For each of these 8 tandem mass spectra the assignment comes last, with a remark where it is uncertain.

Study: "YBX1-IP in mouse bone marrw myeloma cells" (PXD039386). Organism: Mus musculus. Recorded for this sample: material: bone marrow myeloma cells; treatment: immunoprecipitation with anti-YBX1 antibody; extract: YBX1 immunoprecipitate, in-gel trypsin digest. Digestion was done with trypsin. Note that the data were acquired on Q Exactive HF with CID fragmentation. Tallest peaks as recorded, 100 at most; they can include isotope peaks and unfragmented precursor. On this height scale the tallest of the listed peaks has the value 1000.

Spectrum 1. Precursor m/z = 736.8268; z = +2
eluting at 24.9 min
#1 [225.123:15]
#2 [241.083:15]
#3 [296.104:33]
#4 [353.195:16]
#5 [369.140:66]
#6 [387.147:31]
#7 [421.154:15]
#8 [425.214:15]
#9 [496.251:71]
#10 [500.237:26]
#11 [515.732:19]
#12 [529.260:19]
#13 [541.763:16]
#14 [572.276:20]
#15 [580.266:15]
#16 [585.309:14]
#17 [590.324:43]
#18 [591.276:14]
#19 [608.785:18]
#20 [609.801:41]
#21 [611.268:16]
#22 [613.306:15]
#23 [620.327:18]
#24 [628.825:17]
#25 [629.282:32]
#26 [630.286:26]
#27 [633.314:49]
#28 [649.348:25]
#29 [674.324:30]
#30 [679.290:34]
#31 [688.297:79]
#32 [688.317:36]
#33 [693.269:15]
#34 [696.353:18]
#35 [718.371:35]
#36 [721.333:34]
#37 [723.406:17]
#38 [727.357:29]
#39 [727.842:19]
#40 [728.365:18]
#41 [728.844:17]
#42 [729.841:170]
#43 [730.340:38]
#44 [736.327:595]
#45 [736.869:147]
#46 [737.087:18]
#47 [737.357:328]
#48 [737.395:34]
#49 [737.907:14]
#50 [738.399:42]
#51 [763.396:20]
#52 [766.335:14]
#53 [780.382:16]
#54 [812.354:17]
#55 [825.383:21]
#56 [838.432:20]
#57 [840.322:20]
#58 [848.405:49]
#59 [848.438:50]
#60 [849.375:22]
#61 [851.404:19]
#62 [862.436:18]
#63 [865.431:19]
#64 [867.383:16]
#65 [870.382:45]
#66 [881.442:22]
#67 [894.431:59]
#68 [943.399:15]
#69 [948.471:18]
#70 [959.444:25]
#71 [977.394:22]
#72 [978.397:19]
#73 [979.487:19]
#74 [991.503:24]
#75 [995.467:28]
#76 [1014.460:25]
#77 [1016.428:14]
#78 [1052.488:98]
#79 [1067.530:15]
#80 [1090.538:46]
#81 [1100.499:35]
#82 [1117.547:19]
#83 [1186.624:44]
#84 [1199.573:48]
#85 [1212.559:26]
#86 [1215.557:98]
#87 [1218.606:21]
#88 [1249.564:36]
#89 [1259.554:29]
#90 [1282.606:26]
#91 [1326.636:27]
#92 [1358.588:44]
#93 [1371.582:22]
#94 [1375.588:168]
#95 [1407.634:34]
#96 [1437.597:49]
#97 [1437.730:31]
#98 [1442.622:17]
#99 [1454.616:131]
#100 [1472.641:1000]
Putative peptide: PC(cam)YGTNFHGTYR 99%
Mods: carbamidomethylation on C2; Chemical formula: C65H89N19O19S; Mass error: +5.9 ppm; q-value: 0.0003; Neutral mass: 1471.639 Da; Order not fixed by the main ion series: G9-R12
Fragment assignments:
  1472.641 p
  1375.588 y11
  1052.488 y9
  1215.557 y10
  688.297 y11²⁺
  496.251 y4
  894.431 y7
  633.314 y5
  679.290 y11-H2O²⁺
  995.467 y8
  977.394 b8
  840.322 b7
  978.397 b8 M+1
  780.382 y6
  421.154 b3
  693.269 b6

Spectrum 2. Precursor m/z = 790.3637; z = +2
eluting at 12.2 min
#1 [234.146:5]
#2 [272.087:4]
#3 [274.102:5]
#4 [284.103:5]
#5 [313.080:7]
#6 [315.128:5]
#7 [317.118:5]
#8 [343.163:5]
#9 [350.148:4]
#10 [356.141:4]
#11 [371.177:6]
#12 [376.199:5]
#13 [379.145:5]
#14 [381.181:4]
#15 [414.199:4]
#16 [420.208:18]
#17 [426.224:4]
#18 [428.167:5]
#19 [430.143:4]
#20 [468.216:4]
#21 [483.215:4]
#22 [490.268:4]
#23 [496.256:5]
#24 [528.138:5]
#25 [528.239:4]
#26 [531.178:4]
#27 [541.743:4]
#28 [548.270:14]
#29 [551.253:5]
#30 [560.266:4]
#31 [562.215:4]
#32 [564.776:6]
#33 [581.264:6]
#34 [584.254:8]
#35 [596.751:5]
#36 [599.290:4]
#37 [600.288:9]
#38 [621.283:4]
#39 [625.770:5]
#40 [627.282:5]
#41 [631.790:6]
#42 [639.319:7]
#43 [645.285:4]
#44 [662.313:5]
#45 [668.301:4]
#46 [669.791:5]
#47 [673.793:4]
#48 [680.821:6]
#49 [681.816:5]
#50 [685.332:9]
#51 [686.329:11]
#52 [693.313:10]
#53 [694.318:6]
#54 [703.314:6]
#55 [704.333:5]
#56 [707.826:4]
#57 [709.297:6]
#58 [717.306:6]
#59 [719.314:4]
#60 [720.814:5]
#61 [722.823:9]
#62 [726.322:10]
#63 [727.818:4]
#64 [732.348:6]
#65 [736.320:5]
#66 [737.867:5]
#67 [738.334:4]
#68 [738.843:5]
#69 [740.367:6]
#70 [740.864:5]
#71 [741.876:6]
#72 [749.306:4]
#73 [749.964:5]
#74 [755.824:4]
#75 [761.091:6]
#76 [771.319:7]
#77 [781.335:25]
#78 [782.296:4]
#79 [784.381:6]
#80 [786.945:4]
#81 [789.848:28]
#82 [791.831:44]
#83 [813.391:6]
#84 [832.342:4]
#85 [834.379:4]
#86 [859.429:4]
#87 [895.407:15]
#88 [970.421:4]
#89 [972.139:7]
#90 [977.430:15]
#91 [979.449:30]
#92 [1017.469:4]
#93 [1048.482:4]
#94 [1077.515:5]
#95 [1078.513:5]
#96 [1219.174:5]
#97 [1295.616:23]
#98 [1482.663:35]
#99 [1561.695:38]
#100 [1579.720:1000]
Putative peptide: PPGPEAC(cam)SVHQEGSK 90%
Mods: carbamidomethylation on C7; Chemical formula: C65H102N20O24S; Mass error: +2.0 ppm; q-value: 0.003; Neutral mass: 1578.713 Da; Order not fixed by the main ion series: G3-C7
Fragment assignments:
  1579.720 p
  1482.663 y14
  420.208 y4
  895.407 b9
  548.270 y5
  693.313 y13²⁺
  685.332 y6
  784.381 y7
  709.297 b7
  717.306 b14²⁺
  234.146 y2
  673.793 b13²⁺
  645.285 b12²⁺
  668.301 y6-NH3

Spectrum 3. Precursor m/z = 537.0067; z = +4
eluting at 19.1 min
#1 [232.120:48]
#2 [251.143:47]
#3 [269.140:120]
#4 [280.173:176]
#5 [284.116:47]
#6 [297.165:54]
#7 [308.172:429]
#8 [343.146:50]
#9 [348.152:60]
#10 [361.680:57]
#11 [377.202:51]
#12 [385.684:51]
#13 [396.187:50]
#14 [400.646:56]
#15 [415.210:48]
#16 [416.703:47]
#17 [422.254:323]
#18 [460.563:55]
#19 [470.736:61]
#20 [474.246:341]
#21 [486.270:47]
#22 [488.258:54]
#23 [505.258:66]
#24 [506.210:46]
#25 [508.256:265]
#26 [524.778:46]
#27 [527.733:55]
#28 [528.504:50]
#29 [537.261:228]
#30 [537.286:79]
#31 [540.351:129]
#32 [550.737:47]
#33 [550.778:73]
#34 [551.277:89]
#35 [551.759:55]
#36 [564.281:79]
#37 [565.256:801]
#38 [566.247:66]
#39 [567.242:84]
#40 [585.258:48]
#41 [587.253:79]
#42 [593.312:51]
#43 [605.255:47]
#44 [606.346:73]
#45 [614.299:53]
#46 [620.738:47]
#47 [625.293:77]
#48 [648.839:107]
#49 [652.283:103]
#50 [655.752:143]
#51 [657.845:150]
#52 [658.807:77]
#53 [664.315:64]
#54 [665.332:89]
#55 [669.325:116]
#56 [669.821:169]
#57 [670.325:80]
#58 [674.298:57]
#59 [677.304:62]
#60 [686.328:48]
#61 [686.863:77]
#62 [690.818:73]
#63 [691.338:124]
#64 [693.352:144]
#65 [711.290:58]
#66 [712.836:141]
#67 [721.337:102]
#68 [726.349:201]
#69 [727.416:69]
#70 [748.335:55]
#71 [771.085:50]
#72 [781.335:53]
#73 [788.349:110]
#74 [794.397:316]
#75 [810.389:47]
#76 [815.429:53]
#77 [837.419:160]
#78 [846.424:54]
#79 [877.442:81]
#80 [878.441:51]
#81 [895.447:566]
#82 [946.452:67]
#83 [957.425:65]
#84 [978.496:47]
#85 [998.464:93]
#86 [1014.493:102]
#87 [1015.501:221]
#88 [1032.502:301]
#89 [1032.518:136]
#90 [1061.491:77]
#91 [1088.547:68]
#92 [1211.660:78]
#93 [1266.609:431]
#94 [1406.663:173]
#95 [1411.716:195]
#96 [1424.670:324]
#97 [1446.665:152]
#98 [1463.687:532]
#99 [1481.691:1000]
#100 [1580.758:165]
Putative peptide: GHLPC(cam)VGSASFHTSC(cam)FRPK 99%
Mods: carbamidomethylation on C5 and carbamidomethylation on C15; Chemical formula: C93H141N29O26S2; Mass error: -3.1 ppm; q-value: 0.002; Neutral mass: 2143.998 Da; Order not fixed by the main ion series: G1-L3, P4-C5, S10-F11, S14-K19
Fragment assignments:
  1481.691 y13
  565.256 b5
  895.447 y7
  1463.687 y13-H2O
  1266.609 y10
  308.172 b3
  1424.670 y12
  794.397 y6
  1032.502 y8
  537.261 a5
  280.173 a3
  1406.663 y12-H2O
  669.821 y11²⁺ M+1
  1580.758 y14
  693.352 a7
  712.836 y12²⁺
  669.325 y11²⁺
  1014.493 y8-H2O
  721.337 b7
  877.442 y7-H2O
  670.325 y11²⁺ M+2
  625.293 y10-NH3²⁺
  664.315 b6
  878.441 y7-H2O M+1

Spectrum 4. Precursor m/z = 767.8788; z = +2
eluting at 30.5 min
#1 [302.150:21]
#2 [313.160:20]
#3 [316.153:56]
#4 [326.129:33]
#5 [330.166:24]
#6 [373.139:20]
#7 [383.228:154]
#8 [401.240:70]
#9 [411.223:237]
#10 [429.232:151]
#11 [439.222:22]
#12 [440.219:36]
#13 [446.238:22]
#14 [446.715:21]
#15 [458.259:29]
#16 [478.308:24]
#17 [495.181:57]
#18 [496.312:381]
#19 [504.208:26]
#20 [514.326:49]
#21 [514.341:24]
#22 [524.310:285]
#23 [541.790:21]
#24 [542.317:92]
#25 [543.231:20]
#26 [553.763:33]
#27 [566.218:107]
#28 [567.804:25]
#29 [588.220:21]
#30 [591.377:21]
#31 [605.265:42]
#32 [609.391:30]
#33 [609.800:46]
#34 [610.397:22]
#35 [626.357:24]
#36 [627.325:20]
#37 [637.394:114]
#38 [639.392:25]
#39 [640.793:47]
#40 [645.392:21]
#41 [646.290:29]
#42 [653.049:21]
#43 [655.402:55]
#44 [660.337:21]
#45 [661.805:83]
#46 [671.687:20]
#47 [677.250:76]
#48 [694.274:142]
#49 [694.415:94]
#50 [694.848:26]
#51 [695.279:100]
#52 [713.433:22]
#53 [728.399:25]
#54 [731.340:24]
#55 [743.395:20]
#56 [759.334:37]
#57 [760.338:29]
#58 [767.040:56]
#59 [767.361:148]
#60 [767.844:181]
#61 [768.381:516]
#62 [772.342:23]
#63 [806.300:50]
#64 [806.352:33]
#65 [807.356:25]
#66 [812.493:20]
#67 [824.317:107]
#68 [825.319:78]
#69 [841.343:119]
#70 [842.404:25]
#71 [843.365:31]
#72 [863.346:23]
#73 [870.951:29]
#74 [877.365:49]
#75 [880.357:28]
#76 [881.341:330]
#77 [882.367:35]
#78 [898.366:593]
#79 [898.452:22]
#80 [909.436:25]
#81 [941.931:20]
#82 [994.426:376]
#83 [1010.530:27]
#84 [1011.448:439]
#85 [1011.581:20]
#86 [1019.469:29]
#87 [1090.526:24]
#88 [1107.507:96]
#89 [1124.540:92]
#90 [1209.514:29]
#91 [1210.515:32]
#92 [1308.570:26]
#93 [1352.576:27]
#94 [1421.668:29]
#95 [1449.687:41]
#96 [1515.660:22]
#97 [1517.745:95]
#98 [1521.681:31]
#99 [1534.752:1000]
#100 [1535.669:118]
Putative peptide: not identified
Neutral mass: 1533.743 Da

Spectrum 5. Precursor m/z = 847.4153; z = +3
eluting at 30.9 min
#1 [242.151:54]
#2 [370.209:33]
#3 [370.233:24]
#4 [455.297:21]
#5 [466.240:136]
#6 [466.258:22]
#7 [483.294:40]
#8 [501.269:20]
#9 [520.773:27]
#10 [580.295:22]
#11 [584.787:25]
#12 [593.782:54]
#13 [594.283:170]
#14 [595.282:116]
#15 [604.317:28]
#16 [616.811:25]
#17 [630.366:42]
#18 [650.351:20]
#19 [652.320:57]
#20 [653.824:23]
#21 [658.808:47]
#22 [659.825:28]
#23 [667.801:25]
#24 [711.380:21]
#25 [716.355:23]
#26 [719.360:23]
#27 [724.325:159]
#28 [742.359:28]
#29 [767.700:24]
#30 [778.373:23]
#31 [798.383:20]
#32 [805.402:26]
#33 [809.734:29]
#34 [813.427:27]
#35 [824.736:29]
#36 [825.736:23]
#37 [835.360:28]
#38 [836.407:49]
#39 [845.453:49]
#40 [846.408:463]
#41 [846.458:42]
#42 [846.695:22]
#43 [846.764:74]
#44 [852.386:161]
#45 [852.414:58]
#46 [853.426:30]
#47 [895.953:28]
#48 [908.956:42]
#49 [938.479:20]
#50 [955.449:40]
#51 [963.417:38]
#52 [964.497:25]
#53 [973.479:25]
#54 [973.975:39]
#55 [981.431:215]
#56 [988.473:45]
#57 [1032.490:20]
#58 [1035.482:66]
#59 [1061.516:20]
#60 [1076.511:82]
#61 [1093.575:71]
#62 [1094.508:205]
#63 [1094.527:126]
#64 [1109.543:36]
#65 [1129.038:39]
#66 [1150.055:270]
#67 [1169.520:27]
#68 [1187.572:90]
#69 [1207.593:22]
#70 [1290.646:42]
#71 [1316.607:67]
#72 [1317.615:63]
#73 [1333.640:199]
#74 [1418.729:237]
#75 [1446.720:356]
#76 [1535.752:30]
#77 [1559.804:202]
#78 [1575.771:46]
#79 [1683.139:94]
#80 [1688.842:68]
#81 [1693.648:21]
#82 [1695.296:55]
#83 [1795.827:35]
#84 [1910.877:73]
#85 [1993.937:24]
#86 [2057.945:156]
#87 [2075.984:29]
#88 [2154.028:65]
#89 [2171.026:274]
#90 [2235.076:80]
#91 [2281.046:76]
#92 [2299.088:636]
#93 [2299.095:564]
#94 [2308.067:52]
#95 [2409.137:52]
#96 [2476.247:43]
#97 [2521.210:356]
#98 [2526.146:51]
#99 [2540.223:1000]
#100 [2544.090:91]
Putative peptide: LQQLFNH(cam)TM(ox)FILEQEEYQR 70%
Neutral mass: 2539.224 Da
Fragment assignments:
  2540.223 p
  2299.088 y17
  1446.720 b11
  2171.026 y16
  1150.055 y17²⁺
  1418.729 a11
  981.431 y7
  1094.508 y8
  1559.804 b12
  1333.640 b10
  852.386 y6
  724.325 y5
  2057.945 y15
  466.240 y3
  1076.511 y8-H2O
  2235.076 y17-CH4SO
  1910.877 y14
  1688.842 b13
  1316.607 b10-NH3
  1317.615 b10-NH3 M+1
  593.782 b9²⁺
  242.151 b2
  2409.137 y18-H2O
  836.407 b13-NH3²⁺
  658.808 b10-NH3²⁺
  908.956 b14²⁺
  630.366 b5
  483.294 b4
  973.975 b15²⁺ M+1
  963.417 y7-H2O
  370.209 b3
  835.360 y6-NH3
  973.479 b15²⁺
  584.787 b9-H2O²⁺
  1993.937 y15-CH4SO
  1207.593 y9
  455.297 a4
  938.479 b7

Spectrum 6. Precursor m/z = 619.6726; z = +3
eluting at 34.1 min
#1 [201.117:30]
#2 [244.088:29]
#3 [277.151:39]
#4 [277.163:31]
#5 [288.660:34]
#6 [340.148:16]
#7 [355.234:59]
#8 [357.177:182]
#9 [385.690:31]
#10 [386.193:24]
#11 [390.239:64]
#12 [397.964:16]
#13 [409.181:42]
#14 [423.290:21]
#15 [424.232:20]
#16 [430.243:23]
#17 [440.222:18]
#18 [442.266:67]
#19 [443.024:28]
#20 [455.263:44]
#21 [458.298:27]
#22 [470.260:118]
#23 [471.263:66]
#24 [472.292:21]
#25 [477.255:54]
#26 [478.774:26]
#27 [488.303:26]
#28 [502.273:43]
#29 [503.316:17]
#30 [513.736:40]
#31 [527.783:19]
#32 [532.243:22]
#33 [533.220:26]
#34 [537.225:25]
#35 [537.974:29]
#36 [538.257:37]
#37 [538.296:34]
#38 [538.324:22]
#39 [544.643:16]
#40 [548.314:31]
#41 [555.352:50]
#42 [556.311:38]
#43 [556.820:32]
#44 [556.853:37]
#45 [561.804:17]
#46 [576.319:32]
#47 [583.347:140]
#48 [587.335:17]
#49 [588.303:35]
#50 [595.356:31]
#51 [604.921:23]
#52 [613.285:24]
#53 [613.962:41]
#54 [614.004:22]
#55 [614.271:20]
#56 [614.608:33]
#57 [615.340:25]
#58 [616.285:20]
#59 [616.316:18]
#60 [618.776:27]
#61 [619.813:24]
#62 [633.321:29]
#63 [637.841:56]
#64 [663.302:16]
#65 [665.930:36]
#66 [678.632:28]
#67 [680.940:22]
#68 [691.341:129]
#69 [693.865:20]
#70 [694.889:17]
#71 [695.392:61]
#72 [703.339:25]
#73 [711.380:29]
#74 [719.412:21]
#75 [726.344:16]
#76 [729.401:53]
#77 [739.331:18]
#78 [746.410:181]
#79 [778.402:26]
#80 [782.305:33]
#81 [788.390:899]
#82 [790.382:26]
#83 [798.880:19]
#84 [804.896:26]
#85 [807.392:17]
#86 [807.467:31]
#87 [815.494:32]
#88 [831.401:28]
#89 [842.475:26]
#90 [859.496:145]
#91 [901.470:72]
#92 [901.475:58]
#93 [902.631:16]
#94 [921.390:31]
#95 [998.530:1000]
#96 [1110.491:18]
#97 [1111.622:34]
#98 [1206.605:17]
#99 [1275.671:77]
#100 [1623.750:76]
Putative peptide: LDQLIYIPLPDE(cam)KSR 60%; LDQLIYIPLPDEK(cam)SR 15%
Localization is not certain.
Neutral mass: 1855.996 Da
Fragment assignments (first sequence):
  998.530 y8
  788.390 y6
  357.177 b3
  746.410 b6
  859.496 b7
  583.347 b5
  691.341 y5
  470.260 b4
  442.266 a4
  471.263 b4 M+1
  390.239 internal-LIY
  355.234 internal-QLI
  901.475 y7
  637.841 y10²⁺
  555.352 a5
  556.311 y9²⁺
  1111.622 y9
  288.660 y4²⁺
  576.319 y4
  385.690 y6-H2O²⁺
  842.475 b7-NH3
  386.193 y6-H2O²⁺ M+1
  614.004 p-NH3³⁺
  340.148 b3-NH3

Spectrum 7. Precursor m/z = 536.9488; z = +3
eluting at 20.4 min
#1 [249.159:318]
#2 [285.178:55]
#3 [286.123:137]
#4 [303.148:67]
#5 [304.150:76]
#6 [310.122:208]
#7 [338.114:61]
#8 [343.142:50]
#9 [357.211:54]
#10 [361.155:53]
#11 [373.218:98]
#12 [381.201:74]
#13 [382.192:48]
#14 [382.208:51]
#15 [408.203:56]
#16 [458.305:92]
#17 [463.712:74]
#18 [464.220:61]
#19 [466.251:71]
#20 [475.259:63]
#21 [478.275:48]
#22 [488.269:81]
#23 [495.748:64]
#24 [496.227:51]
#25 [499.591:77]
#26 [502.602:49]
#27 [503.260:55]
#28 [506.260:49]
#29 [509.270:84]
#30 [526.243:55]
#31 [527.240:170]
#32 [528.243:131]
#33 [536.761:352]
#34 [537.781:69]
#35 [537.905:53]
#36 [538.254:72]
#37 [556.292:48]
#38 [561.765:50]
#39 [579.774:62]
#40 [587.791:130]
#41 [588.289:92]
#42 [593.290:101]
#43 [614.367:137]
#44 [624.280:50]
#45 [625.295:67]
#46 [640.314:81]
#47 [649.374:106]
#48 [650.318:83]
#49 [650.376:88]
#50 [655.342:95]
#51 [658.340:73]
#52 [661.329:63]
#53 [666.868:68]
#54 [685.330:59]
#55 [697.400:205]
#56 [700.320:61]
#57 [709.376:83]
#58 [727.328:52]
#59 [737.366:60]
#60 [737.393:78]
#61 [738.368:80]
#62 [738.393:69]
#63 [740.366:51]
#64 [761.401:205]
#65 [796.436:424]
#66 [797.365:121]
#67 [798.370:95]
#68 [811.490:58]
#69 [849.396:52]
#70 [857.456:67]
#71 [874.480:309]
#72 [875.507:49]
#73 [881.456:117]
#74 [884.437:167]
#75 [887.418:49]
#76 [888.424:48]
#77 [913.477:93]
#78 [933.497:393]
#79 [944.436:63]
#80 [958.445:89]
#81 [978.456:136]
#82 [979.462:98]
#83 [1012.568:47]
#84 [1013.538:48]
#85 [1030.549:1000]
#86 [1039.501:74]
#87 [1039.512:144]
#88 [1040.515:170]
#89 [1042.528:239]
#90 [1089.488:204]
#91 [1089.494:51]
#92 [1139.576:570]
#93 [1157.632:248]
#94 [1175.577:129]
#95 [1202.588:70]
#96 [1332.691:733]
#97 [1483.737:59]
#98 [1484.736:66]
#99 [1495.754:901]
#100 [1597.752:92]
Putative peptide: IYC(pam)KPHFNQLFK 70%
Neutral mass: 1607.825 Da
Fragment assignments:
  1030.549 y8
  1495.754 y11
  1332.691 y10
  796.436 y6
  933.497 y7
  249.159 a2
  527.240 internal-HFNQ
  649.374 y5
  650.376 y5 M+1
  658.340 b10²⁺
  1202.588 b9
  503.260 internal-FNQL

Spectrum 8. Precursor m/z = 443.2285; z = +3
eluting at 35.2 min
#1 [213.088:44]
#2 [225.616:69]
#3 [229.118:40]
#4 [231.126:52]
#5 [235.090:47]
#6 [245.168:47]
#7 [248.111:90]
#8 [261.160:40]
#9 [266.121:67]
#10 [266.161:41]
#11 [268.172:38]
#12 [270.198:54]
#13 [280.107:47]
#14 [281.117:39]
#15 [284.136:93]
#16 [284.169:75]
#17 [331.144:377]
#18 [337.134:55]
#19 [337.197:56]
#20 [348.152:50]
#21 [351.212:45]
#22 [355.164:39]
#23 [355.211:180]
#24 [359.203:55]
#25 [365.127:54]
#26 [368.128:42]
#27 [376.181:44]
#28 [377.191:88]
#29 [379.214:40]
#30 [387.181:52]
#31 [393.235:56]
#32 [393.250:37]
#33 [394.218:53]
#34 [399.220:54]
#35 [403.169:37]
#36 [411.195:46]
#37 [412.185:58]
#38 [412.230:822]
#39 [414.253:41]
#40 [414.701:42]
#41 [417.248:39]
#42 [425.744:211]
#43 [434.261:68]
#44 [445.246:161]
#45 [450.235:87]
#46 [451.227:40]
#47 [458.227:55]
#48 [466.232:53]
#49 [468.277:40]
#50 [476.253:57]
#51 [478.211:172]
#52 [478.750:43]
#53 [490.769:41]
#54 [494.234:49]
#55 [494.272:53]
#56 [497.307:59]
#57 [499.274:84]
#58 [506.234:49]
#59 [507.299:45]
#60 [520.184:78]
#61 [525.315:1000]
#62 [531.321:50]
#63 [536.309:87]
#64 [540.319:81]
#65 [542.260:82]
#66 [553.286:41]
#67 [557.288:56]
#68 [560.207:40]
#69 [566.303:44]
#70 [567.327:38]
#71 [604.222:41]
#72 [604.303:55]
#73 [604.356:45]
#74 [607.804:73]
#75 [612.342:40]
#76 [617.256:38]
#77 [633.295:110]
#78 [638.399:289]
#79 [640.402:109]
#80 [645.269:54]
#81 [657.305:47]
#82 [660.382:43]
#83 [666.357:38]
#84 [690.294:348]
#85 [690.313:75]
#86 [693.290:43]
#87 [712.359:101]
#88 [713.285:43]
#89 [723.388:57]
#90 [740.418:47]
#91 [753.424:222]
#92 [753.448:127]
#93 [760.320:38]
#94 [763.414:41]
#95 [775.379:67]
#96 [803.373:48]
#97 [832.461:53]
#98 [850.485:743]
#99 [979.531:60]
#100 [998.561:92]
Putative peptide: LGC(cam)FPDIIGAHK 99%
Mods: carbamidomethylation on C3; Chemical formula: C60H94N16O16S; Mass error: -8.9 ppm; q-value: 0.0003; Neutral mass: 1326.664 Da; Order not fixed by the main ion series: G2-C3, H11-K12
Fragment assignments:
  525.315 y5
  412.230 y4
  850.485 y8
  331.144 b3
  690.294 b6
  638.399 y6
  753.424 y7
  425.744 y8²⁺
  355.211 y3
  478.211 b4
  499.274 y9²⁺
  520.184 internal-C(cam)FPD
  284.169 y2
  607.804 y11²⁺
  775.379 a7
  979.531 y9-H2O
  337.197 y3-H2O
  365.127 internal-GC(cam)F
  832.461 y8-H2O
  394.218 y4-H2O
  803.373 b7
  213.088 internal-PD
  266.161 y2-H2O
  490.769 y9-NH3²⁺
  229.118 internal-DI